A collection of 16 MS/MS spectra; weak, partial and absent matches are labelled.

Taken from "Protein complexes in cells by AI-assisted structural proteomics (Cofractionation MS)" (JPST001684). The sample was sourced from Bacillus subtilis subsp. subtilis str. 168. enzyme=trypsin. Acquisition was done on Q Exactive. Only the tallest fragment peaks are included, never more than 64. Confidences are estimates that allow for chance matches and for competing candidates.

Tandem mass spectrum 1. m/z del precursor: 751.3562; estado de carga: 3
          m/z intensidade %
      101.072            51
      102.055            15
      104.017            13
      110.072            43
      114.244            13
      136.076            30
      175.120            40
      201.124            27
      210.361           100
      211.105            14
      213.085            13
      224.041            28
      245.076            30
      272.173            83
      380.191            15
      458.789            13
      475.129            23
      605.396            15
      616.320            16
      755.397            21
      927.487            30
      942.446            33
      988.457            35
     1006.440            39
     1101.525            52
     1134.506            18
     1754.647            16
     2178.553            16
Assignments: a1 (101.072) | immonium E (102.055) | immonium H (110.072) | y1 (175.120) | y2 (272.173) | y5 (616.320) | y9-CH4SO (942.446) | b8-NH3 (988.457) | y9 (1006.440) | y10 (1134.506)
Peptide call: QWIEHPDVIQGGEM(+15.99)TGWPR (probable, 90%)
Calculated monoisotopic mass: 2251.0480 Da | Error: -0.6 ppm | Bond coverage: 5 of 18 | From protein: Putative adenine deaminase YerA (yerA, O34909) | Position in protein: 167-185

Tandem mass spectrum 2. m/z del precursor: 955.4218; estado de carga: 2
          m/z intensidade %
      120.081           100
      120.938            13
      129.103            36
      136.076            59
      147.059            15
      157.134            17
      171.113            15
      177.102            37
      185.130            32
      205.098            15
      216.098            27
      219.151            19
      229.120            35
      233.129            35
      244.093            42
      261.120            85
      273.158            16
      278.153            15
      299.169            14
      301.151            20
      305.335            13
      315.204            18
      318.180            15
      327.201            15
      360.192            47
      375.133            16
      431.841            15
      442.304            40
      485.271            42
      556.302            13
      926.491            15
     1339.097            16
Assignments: immonium F (120.081) | y1-H2O (129.103) | immonium Y (136.076) | a2 (216.098) | b2 (244.093) | y2 (278.153) | b3 (375.133)
Peptide call: NEMM(+15.99)DTITQYIFEMK (uncertain, 55%); else other (uncertain, 45%)

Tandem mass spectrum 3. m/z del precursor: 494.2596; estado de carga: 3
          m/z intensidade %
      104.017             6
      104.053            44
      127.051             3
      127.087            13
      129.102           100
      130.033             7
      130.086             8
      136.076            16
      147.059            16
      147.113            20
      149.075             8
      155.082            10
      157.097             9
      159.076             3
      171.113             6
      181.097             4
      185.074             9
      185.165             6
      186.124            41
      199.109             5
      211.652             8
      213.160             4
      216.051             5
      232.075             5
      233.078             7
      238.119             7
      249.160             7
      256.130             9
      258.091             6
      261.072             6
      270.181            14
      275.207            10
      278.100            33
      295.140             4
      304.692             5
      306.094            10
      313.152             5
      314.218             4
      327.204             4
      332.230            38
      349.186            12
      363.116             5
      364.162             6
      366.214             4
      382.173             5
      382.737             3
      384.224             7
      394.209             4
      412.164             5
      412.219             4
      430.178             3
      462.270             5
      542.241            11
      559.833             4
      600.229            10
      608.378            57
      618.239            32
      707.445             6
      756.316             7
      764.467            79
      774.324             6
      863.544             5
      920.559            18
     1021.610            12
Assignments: immonium M (104.053) | internal GP-CO (127.087) | y1-H2O (129.102) | y1-NH3 (130.086) | immonium Y (136.076) | y1 (147.113) | internal GP (155.082) | internal GV (157.097) | internal TG (159.076) | internal PT-CO (171.113) | internal PT-H2O (181.097) | internal VL-CO (185.165) | internal GK (186.124) | internal PT (199.109) | internal VL (213.160) | internal C[+71.0371]G (232.075) | internal GPT-H2O (238.119) | internal GPT (256.130) | internal GVL (270.181) | y2 (275.207) | a2 (278.100) | y5++ (304.692) | b2 (306.094) | internal GPTG (313.152) | y3-H2O (314.218) | y3 (332.230) | internal YGK (349.186) | b3 (363.116) | y7++ (382.737) | internal PTGVG (412.219) | internal C[+71.0371]GPT (430.178) | internal LYGK (462.270) | y11++ (559.833) | b6-H2O (600.229) | y5 (608.378) | b6 (618.239) | y6 (707.445) | b8-H2O (756.316) | y7 (764.467) | b8 (774.324) | y9 (920.559) | y10 (1021.610)
Peptide call: MC[+71.0371]GPTGVGVLYGKK (probable, 90%)
From protein: Cysteine desulfurase SufS (sufS, O32164) | Position in protein: 225-238

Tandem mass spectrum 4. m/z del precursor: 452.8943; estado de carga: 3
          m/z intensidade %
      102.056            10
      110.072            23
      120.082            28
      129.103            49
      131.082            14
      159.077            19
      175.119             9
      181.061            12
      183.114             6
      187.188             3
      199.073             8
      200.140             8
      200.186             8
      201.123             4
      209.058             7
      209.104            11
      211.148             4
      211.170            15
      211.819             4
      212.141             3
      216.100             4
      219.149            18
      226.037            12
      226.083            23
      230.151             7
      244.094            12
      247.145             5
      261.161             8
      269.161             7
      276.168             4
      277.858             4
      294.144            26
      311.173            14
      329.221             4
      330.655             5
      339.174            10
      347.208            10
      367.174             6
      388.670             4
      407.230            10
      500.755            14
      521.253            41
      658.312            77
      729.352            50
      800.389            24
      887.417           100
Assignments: a1 (102.056) | immonium H (110.072) | internal SA-CO (131.082) | internal SA (159.077) | y1 (175.119) | internal IS-H2O (183.114) | internal IS (201.123) | internal AH (209.104) | a2 (216.100) | b2-H2O (226.083) | b2 (244.094) | y2 (276.168) | y3 (347.208) | internal SAAH (367.174) | y9++ (500.755) | y4 (521.253) | y5 (658.312) | y6 (729.352) | y7 (800.389) | y8 (887.417)
Peptide call: ENIISAAHC[+71.0371]ATR (probable, 90%)
From protein: PTS system sucrose-specific EIIBC component (sacP, P05306) | Position in protein: 18-29

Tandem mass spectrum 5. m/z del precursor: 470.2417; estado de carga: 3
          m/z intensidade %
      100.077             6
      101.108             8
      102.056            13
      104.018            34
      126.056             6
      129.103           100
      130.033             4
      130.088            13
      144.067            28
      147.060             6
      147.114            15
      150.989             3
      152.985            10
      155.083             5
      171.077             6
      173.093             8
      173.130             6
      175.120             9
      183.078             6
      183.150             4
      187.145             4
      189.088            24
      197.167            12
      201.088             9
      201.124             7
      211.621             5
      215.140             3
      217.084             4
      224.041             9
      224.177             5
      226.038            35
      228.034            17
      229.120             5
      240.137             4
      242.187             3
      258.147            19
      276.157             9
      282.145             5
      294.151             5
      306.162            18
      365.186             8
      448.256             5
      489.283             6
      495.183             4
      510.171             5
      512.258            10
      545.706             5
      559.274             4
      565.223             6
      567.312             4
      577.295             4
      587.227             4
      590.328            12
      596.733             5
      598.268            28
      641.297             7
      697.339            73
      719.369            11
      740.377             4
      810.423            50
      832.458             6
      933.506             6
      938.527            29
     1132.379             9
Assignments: immonium K (101.108) | immonium E (102.056) | y1-H2O (129.103) | y1-NH3 (130.088) | a1 (147.060) | y1 (147.114) | y4 (489.283) | y10++ (567.312) | y5 (590.328) | y6 (719.369) | y7 (832.458) | y8 (933.506)
Peptide call: C[+71.0371]TSLTLETADRK (probable, 90%)
From protein: Penicillin V acylase (yxeI, P54948) | Position in protein: 2-13

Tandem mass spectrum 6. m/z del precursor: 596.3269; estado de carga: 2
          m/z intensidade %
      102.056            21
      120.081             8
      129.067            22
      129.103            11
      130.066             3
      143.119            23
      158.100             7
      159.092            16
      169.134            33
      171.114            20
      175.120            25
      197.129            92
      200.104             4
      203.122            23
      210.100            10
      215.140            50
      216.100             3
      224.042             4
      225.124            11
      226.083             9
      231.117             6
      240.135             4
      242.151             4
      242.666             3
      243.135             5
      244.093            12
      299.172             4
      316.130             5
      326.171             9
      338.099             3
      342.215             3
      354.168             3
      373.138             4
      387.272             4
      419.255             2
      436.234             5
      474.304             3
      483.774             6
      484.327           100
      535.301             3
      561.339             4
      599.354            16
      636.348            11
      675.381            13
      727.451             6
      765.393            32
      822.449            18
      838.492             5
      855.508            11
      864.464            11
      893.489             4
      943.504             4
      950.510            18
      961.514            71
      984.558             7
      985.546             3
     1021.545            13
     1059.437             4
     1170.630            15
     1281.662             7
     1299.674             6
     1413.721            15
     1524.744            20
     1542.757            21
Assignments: immonium F (120.081) | a2 (143.119) | b2 (171.114) | y1 (175.120) | b3 (242.151) | b4 (299.172) | y3 (387.272) | y4 (474.304) | y5 (561.339) | y6 (675.381) | y7 (822.449) | y8 (893.489) | y9 (950.510) | y10 (1021.545)
Peptide call: GLAGAFNSSVLR (secure, 99%)
Calculated monoisotopic mass: 1190.6408 Da | Error: -1.3 ppm | Bond coverage: 9 of 11 | From protein: ATP synthase gamma chain (atpG, P37810) | Position in protein: 86-97

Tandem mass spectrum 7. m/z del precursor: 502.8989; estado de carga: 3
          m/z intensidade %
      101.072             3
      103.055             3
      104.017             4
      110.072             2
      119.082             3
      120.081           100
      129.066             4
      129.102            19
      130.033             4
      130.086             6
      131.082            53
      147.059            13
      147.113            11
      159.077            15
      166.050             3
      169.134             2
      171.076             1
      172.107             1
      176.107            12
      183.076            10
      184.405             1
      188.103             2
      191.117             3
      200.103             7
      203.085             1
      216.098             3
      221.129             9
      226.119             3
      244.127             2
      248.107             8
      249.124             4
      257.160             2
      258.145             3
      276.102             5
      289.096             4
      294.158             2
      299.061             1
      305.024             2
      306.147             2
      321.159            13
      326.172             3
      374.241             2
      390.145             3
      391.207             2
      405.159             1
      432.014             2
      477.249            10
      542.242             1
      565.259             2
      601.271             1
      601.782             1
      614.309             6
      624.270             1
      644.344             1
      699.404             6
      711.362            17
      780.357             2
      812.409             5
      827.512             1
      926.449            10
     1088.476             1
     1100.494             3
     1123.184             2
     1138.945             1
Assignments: immonium H (110.072) | immonium F (120.081) | y1-H2O (129.102) | y1-NH3 (130.086) | a2 (131.082) | y1 (147.113) | b2 (159.077) | internal NT-CO (188.103) | internal NT (216.098) | internal FT-CO (221.129) | internal TC[+71.0371]-CO (248.107) | internal FT (249.124) | internal TC[+71.0371] (276.102) | internal C[+71.0371]N (289.096) | internal HGV (294.158) | b3 (306.147) | y2 (321.159) | internal TC[+71.0371]N (390.145) | internal PHGV (391.207) | y4 (477.249) | y9-NH3++ (542.242) | internal PHGVC[+71.0371] (565.259) | y10++ (601.271) | y5 (614.309) | y6 (711.362) | y7 (812.409) | y8 (926.449) | y9 (1100.494)
Peptide call: SAFTC[+71.0371]NTPHGVC[+71.0371]K (probable, 90%)
From protein: DNA-directed RNA polymerase subunit beta' (rpoC, P37871) | Position in protein: 888-900

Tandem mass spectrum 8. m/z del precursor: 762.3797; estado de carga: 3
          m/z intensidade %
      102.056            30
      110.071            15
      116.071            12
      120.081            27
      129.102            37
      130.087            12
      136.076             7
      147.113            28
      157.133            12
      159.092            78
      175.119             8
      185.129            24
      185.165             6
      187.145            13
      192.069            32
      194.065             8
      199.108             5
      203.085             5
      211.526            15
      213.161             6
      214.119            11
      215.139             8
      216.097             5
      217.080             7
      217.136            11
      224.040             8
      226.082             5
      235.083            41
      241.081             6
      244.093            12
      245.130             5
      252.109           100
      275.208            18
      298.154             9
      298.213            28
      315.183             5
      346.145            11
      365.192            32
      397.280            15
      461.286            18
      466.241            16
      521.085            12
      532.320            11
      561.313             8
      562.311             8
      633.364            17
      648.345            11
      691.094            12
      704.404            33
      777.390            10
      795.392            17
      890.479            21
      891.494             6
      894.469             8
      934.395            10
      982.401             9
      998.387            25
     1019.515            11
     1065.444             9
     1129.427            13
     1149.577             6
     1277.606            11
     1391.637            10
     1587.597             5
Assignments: immonium E (102.056) | immonium H (110.071) | y1-H2O (129.102) | y1-NH3 (130.087) | y1 (147.113) | immonium W (159.092) | internal IT-CO (187.145) | internal VN (214.119) | internal IT (215.139) | internal NE-CO (216.097) | internal SE (217.080) | internal NE-H2O (226.082) | b2-NH3 (235.083) | internal NE (244.093) | b2 (252.109) | y2 (275.208) | b3 (365.192) | y3 (461.286) | b4 (466.241) | y4 (532.320) | b5-H2O (561.313) | y5 (633.364) | b6-H2O (648.345) | y6 (704.404) | b7-H2O (777.390) | b7 (795.392) | y7 (890.479) | b8 (894.469) | y8 (1019.515) | y10 (1277.606) | y11 (1391.637)
Peptide call: NHITISEVNEEEWATAWKK (secure, 99%)
Calculated monoisotopic mass: 2284.1124 Da | Error: +2.1 ppm | Bond coverage: 14 of 18 | From protein: Ribosomal protein L11 methyltransferase (prmA, P54460) | Position in protein: 98-116

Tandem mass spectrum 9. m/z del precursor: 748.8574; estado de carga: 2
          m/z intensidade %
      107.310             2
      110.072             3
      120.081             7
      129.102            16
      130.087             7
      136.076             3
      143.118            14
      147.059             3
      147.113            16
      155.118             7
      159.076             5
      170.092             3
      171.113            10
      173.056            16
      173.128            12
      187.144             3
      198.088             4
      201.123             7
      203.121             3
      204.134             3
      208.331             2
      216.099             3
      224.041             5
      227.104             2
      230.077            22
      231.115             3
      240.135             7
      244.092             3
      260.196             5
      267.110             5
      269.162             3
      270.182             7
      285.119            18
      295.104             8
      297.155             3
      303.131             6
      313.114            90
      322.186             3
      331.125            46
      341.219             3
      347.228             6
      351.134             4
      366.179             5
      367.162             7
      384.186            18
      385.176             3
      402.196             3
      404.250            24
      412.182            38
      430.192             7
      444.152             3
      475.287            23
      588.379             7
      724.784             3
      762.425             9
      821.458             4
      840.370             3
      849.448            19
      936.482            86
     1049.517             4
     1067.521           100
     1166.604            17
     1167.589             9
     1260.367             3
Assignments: y1-H2O (129.102) | y1-NH3 (130.087) | y1 (147.113) | internal GT (159.076) | b2 (173.056) | internal TV-CO (173.128) | internal GGT-H2O (198.088) | internal TV (201.123) | internal VM-CO (203.121) | internal GGT (216.099) | b3 (230.077) | internal VM (231.115) | y2 (260.196) | a4 (303.131) | b4-H2O (313.114) | b4 (331.125) | y3 (347.228) | a5 (402.196) | y4 (404.250) | b5-H2O (412.182) | b5 (430.192) | y5 (475.287) | y6 (588.379) | y7 (762.425) | y8 (849.448) | y9 (936.482) | y10-H2O (1049.517) | y10 (1067.521) | y11 (1166.604)
Peptide call: DGGTVMSSC[+71.0371]LAGSIK (probable, 90%)
From protein: Isochorismate synthase MenF (menF, P23973) | Position in protein: 281-295

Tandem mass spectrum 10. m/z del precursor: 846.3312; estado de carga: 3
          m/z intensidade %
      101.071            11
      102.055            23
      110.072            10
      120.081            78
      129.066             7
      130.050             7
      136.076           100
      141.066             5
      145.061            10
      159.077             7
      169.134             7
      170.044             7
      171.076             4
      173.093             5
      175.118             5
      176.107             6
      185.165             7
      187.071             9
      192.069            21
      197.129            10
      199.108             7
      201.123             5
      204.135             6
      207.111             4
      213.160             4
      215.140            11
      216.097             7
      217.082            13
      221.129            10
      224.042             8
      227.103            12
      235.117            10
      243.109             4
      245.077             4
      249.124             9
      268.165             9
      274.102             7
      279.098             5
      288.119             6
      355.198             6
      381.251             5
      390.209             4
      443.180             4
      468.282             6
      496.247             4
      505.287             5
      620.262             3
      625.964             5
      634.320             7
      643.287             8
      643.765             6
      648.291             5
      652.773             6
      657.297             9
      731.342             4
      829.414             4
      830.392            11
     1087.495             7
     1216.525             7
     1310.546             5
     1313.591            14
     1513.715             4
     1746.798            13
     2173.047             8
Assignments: immonium Q (101.071) | immonium E (102.055) | immonium Y (136.076) | b2 (243.109) | y4 (505.287) | y5 (634.320)
Peptide call: NQDADSEDDEYDDDYIEMQVK (uncertain, 60%); else other (uncertain, 40%)

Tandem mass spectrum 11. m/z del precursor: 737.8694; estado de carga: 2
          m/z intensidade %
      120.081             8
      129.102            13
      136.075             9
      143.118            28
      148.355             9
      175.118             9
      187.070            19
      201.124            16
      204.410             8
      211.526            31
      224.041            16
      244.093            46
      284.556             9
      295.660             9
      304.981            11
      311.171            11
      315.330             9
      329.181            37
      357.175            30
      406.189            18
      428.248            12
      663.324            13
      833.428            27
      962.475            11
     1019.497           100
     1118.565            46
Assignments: y1 (175.118) | b2 (187.070) | internal LS (201.124) | b3 (244.093) | a4 (329.181) | b4 (357.175) | y3 (406.189) | y6 (663.324) | y8 (833.428) | y9 (962.475) | y10 (1019.497) | y11 (1118.565)
Peptide call: GEGIVGEGLSAVGC[+71.0371]R (probable, 90%)
From protein: Uncharacterized protein YhbF (yhbF, P39133) | Position in protein: 29-43

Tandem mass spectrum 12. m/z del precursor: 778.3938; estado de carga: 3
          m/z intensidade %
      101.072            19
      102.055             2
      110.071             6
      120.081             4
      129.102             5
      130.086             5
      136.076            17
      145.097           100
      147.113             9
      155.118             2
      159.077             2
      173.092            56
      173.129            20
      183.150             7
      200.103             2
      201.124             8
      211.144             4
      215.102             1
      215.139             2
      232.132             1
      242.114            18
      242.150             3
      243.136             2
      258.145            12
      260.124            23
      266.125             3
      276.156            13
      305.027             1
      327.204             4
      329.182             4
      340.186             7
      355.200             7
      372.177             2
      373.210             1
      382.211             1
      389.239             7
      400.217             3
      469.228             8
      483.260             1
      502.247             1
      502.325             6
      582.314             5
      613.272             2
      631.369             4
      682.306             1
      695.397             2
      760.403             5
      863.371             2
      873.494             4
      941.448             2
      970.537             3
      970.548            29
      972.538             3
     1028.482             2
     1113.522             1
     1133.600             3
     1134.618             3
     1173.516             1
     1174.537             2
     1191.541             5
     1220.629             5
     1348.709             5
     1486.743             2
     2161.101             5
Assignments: immonium Q (101.072) | immonium E (102.055) | immonium H (110.071) | immonium F (120.081) | y1-H2O (129.102) | y1-NH3 (130.086) | immonium Y (136.076) | a2 (145.097) | y1 (147.113) | internal AS (159.077) | b2 (173.092) | internal SL-CO (173.129) | internal PL-CO (183.150) | internal QA (200.103) | internal SL (201.124) | internal PL (211.144) | internal LE-CO (215.139) | a3 (232.132) | b3-H2O (242.114) | internal LQ (242.150) | internal LE (243.136) | y2-H2O (258.145) | b3 (260.124) | internal HQ (266.125) | y2 (276.156) | internal SLQ (329.182) | internal PLE (340.186) | b4-H2O (355.200) | internal LEE (372.177) | b4 (373.210) | y3 (389.239) | internal ASLQ (400.217) | internal PLEE (469.228) | b5-H2O (483.260) | y4 (502.325) | internal PLEEL (582.314) | y5 (631.369) | b12++ (682.306) | internal PLEELI (695.397) | y6 (760.403) | y7 (873.494) | y8 (970.548) | b10 (1113.522) | y9 (1133.600) | y10 (1220.629) | y11 (1348.709) | y18 (2161.101)
Peptide call: TASLQAFEHQSYPLEELIEK (secure, 99%)
Calculated monoisotopic mass: 2332.1587 Da | Error: +0.4 ppm | Bond coverage: 14 of 19 | From protein: Surfactin synthase subunit 2 (srfAB, Q04747) | Position in protein: 1354-1373

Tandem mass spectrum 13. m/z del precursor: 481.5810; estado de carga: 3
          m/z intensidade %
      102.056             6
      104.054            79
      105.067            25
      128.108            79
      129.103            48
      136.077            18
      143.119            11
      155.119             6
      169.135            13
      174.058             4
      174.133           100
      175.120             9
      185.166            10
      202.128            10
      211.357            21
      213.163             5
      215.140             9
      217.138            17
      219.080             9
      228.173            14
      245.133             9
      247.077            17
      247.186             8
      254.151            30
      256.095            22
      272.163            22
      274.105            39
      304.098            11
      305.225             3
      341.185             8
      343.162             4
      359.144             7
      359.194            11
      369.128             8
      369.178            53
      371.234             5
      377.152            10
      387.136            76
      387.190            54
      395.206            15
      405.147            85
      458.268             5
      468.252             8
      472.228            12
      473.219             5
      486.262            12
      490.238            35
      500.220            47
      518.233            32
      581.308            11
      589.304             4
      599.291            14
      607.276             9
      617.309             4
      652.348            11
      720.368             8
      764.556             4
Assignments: immonium E (102.056) | immonium Y (136.077) | y1 (175.120) | y3 (395.206) | y5 (581.308) | b5 (607.276) | y6 (652.348) | b6 (720.368)
Peptide call: KEGYELAAVSGYR (probable, 90%)
Calculated monoisotopic mass: 1441.7201 Da | Error: +0.7 ppm | Bond coverage: 6 of 12 | From protein: Putative carboxypeptidase YodJ (yodJ, O34866) | Position in protein: 140-152

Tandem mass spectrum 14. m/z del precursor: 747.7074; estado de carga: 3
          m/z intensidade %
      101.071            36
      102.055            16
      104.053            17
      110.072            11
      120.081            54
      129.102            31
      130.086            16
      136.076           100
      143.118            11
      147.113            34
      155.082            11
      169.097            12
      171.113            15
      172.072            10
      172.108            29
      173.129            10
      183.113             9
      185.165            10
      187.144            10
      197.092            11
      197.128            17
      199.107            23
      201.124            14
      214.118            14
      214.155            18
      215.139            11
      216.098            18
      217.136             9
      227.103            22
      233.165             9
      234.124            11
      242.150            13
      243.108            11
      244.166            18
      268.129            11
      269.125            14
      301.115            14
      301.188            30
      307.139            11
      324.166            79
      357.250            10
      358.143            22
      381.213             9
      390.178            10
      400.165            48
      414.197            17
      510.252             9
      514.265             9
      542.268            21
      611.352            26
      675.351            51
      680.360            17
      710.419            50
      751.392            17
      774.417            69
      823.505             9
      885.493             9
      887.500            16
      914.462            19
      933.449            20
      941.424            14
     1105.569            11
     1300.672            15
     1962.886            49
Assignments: immonium Q (101.071) | immonium E (102.055) | immonium M (104.053) | y1-H2O (129.102) | y1-NH3 (130.086) | y1 (147.113) | y2 (244.166) | b4 (269.125) | y3 (301.188) | internal MPE (358.143) | b5 (400.165) | internal PTSQ (414.197) | internal PEMLA (542.268) | y7-CH4SO (611.352) | y7 (675.351) | y8-CH4SO (710.419) | y8 (774.417) | y9-CH4SO (823.505) | y9 (887.500) | b10 (941.424)
Peptide call: GGPGMPEMLAPTSQIVGM(+15.99)GLGPK (probable, 90%)
Calculated monoisotopic mass: 2240.1003 Da | Error: +0.0 ppm | Bond coverage: 9 of 22 | From protein: Dihydroxy-acid dehydratase (ilvD, P51785) | Position in protein: 441-463

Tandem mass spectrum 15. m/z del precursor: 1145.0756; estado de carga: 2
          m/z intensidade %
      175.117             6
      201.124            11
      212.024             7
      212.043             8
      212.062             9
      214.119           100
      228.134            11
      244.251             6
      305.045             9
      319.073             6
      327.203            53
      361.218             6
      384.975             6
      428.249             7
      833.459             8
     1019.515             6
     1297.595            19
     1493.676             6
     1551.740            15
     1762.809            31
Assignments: y1 (175.117) | internal VT (201.124) | b2 (214.119) | internal NI (228.134) | b3 (327.203) | y3 (361.218) | internal NIVT (428.249) | y7 (833.459) | y9 (1019.515) | y11 (1297.595) | b15-H2O (1551.740) | y16 (1762.809)
Peptide call: VNIVTPDGPVYDADIEMVSVR (probable, 90%)
Calculated monoisotopic mass: 2288.1358 Da | Error: +0.3 ppm | Bond coverage: 8 of 20 | From protein: ATP synthase epsilon chain (atpC, P37812) | Position in protein: 6-26

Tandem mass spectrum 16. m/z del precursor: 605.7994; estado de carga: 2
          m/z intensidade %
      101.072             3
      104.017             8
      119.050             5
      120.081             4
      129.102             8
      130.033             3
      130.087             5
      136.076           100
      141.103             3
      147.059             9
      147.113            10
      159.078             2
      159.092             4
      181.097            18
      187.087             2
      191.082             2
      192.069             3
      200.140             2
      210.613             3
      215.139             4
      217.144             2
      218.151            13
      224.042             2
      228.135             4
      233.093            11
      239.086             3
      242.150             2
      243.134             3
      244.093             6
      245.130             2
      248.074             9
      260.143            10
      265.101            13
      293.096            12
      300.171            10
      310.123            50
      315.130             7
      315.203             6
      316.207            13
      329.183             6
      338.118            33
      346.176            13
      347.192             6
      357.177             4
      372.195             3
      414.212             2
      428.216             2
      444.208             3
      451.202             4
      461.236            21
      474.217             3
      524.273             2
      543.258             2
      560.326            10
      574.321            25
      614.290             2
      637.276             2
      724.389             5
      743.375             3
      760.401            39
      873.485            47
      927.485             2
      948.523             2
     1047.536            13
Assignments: y1-H2O (129.102) | y1-NH3 (130.087) | immonium Y (136.076) | y1 (147.113) | immonium W (159.092) | y2-H2O (200.140) | y2 (218.151) | internal LN (228.135) | internal NE (244.093) | internal LW (300.171) | a2 (310.123) | internal NEA (315.130) | y3-H2O (329.183) | b2 (338.118) | y3 (347.192) | internal LNE (357.177) | y6-NH3++ (372.195) | internal WLN (414.212) | internal LNEA (428.216) | y4-NH3 (444.208) | b3 (451.202) | y4 (461.236) | internal C[+71.0371]LW (474.217) | y8++ (524.273) | internal WLNE (543.258) | y5 (574.321) | b4 (637.276) | y6-NH3 (743.375) | y6 (760.401) | y7 (873.485) | y8 (1047.536)
Peptide call: YC[+71.0371]LWLNEAK (probable, 90%)
From protein: DNA methyltransferase A (dnmA, O31504) | Position in protein: 664-672